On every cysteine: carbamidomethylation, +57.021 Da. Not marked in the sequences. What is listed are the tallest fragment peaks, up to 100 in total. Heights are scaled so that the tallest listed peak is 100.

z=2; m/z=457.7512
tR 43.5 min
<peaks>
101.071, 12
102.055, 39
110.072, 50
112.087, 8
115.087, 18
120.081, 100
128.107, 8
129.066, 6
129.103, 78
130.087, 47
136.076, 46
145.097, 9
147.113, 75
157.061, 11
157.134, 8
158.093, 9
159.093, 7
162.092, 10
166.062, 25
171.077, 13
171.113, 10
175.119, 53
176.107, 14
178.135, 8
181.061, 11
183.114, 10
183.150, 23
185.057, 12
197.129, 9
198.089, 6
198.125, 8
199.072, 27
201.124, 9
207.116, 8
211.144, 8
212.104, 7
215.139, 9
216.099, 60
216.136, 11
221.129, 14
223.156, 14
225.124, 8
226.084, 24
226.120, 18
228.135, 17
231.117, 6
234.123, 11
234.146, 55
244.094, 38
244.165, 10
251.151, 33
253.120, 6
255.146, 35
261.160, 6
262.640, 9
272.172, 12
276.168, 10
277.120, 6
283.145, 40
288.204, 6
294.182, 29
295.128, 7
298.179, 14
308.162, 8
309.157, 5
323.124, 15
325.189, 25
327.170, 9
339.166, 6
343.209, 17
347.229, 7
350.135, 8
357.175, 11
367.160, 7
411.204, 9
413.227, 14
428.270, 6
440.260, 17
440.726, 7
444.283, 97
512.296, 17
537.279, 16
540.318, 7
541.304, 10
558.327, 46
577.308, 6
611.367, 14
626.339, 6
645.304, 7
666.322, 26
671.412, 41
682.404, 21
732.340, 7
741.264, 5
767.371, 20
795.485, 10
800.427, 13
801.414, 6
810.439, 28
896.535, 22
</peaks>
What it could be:
1. NELNPISK (confidence 99%)
Formula: C39H67N11O14
Theoretical neutral mass: 913.4869 Da
Share of listed intensity explained: 36%
Cleavages seen: 6 of 7
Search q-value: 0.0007
Residues the ladder does not order: N1-E2
Interpreted peaks: y1 (147.113), y2 (234.146), y3 (347.229), y4 (444.283), y5 (558.327), y6 (671.412), b2 (244.094), b3 (357.175), y1-H2O (129.103), y1-NH3 (130.087), y2-H2O (216.136), y5-H2O (540.318), y5-NH3 (541.304), b2-H2O (226.084), b3-H2O (339.166), a2 (216.099), int PIS (298.179), int LNP (325.189), imm. E (102.055)
Likely co-fragmented peptide: LHPQTLAVVHTR (3+), giving y1 (175.119), b2 (251.151), y2 (276.168), y3 (413.227), y4 (512.296), b5 (577.308), y5 (611.367), y6 (682.404), y7 (795.485), y8 (896.535)

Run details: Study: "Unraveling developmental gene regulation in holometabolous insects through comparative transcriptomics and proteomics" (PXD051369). The sample is from Bombyx mori. Developmental time course of the silkworm Bombyx mori covering egg, larval, pupal and adult stages, profiled by paired proteomics and 3' RNA-seq from the same whole-animal samples. Five pooled replicates per timepoint were measured by label-free single-shot proteomics to characterise stage-specific protein dynamics and compare them with transcripts and with Drosophila melanogaster. Experimental condition: material: whole animal; time: pupa, day 3 post-pupation; stage: pupa. Proteolysis: trypsin. Measured on Orbitrap Exploris 480 (HCD).